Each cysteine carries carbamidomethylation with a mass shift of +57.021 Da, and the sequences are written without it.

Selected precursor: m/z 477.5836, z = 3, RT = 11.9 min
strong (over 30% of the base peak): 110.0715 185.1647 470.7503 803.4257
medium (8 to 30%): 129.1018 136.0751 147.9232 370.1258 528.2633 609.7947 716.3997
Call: VLYDHSVDKQAR, probability 90%
Modified residues: none | Formula: C62H99N19O20 | Intensity explained: 70% | Bonds covered: 4 of 11 | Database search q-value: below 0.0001 | From protein: Multimodular transpeptidase-transglycosylase PbpX (pbpX, A0A0H3C6C5) | Location: 496-507 | Measured neutral mass: 1429.729 Da | Residues whose order the peaks leave open: V1-L2, H5-S6, V7-R12
Peak identities:
| m/z | ion |
|---|---|
| 110.0715 | immonium H |
| 136.0751 | immonium Y |
| 185.1647 | a2 |
| 470.7503 | y8 2+ |
| 528.2633 | y9 2+ |
| 609.7947 | y10 2+ |
| 716.3997 | y6 |

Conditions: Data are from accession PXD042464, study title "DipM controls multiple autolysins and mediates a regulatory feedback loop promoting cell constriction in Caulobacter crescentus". Organism(s): Caulobacter vibrioides. Recorded for this sample: strain: NA1000 derivative; material: cells; extract: anti-FLAG co-immunoprecipitation after formaldehyde crosslinking. Protein cleavage by trypsin. These are HCD spectra acquired on Q Exactive Plus.